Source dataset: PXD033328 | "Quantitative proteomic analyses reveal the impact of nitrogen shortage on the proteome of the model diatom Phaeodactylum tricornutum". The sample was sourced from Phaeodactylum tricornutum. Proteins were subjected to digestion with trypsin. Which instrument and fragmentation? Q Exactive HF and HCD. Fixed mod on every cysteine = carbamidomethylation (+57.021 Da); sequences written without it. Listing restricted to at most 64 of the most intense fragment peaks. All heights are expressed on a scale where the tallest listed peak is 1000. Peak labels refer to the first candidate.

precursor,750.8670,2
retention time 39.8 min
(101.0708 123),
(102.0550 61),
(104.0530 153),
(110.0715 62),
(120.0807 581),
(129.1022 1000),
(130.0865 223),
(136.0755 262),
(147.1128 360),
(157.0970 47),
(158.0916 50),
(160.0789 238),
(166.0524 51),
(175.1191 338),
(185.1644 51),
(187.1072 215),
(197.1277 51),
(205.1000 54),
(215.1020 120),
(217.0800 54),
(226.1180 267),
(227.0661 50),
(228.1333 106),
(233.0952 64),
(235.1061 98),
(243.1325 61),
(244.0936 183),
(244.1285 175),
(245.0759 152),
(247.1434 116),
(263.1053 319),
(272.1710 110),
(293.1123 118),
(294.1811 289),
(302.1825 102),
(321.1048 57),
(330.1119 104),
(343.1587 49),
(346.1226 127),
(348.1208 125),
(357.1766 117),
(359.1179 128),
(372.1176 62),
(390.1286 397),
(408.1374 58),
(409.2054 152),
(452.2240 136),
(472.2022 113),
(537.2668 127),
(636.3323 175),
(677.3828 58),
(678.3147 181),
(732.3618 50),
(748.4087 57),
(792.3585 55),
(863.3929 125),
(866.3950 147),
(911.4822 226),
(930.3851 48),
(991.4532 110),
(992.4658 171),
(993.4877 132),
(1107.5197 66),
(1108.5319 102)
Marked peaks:
- 147.1128: y1
- 677.3828: y6
- 911.4822: y8
- 233.0952: b2
- 348.1208: b3
- 129.1022: y1-H2O
- 130.0865: y1-NH3
- 330.1119: b3-H2O
- 205.1000: a2
- 102.0550: imm(E)
- 104.0530: imm(M)
- 136.0755: imm(Y)
Plausible peptides: {"MTDEIYANTTTIK": 0.99}
Calculated monoisotopic mass: 1499.7178 Da
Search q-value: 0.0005
Protein: UDP-Glucose-Pyrophosphorylase/Phosphoglucomutase (UGP/PGM, B7GE51)
Neutral mass: 1499.719 Da
Residues whose order the peaks leave open: M1-T2, E4-I5, Y6-A7, N8-I12